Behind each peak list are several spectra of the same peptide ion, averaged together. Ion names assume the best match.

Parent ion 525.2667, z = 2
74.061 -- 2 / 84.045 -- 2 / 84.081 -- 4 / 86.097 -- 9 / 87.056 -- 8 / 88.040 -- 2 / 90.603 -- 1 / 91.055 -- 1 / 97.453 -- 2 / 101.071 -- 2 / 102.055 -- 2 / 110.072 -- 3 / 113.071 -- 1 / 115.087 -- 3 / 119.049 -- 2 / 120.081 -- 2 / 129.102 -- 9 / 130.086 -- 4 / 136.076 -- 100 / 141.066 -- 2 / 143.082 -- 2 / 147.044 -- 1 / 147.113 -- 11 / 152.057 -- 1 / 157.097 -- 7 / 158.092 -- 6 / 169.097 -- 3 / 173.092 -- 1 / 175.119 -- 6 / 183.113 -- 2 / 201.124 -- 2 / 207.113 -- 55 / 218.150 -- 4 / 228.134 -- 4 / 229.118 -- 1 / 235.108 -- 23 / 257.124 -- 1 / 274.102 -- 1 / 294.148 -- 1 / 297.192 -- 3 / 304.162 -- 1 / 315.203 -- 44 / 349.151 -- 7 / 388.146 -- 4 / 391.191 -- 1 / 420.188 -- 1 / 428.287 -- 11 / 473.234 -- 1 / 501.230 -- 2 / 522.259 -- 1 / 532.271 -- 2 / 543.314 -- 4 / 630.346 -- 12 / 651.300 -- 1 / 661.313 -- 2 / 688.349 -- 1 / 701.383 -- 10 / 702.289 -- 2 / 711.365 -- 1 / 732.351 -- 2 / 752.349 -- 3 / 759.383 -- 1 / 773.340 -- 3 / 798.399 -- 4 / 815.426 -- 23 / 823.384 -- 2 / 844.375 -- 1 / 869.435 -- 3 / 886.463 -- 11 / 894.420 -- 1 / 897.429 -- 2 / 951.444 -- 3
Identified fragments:
147.113 → y1
218.150 → y2
315.203 → y3
428.287 → y4
543.314 → y5
630.346 → y6
701.383 → y7
815.426 → y8
886.463 → y9
235.108 → b2
349.151 → b3
420.188 → b4
129.102 → y1-H2O
130.086 → y1-NH3
201.124 → y2-NH3
297.192 → y3-H2O
798.399 → y8-NH3
869.435 → y9-NH3
207.113 → a2
169.097 → internal-PA
229.118 → internal-DL
257.124 → internal-ANA
274.102 → internal-ASD
388.146 → internal-NASD
84.081 → immonium K-NH3
86.097 → immonium L/I
87.056 → immonium N
88.040 → immonium D
136.076 → immonium Y
Top hit: YANASDLPAK [firm, 99%]
Mods: none
Theoretical neutral mass: 1048.5189 Da
Bonds covered: 9 of 9
Protein's organism: Escherichia coli
Residues the ladder does not order: none

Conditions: Material from Escherichia coli was analysed. Method used for fragmentation: HCD.